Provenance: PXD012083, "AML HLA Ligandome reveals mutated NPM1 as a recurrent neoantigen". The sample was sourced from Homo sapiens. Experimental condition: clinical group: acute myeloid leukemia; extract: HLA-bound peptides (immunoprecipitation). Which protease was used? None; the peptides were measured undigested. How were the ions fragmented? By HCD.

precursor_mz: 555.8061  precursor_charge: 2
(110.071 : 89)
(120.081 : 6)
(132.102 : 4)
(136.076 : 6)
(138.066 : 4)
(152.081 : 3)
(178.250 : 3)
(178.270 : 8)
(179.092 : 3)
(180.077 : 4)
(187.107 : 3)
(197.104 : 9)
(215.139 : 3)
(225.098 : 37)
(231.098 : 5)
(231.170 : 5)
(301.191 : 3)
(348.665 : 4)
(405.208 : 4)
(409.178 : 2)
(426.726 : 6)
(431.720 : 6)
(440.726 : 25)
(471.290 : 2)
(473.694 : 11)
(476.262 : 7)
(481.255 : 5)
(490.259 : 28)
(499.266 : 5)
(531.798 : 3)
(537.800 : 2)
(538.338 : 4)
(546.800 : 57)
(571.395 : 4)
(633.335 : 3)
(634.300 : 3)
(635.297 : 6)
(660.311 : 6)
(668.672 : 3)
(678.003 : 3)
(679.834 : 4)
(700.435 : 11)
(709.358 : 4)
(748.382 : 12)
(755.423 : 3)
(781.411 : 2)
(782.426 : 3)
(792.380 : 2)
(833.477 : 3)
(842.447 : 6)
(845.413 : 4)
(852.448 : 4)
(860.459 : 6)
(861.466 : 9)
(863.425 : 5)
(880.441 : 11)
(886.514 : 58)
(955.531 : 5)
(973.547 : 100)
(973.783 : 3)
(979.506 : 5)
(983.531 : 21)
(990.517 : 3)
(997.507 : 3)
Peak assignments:
- y1, 132.102
- y2, 231.170
- y5, 571.395
- y6, 700.435
- y7, 886.514
- y8, 973.547
- b2, 225.098
- b5(2+), 348.665
- b6(2+), 405.208
- b7, 880.441
- b7(2+), 440.726
- b8, 979.506
- b8(2+), 490.259
- y8-H2O, 955.531
- b6-NH3, 792.380
- b7-H2O(2+), 431.720
- b8-H2O(2+), 481.255
- a2, 197.104
- a7, 852.448
- precursor-H2O(2+), 546.800
- H immonium, 110.071
Best candidate: HSWERLAVL
Probability: 99%
Lower-ranked matches: n/a
Mods: none | Molecular formula: C51H79N15O13 | Monoisotopic mass: 1109.5982 Da | Precursor mass error: -0.5 ppm | Source protein: Complement factor D (CFD, P00746) | Protein's organism: Homo sapiens | Order not shown by the fragments: none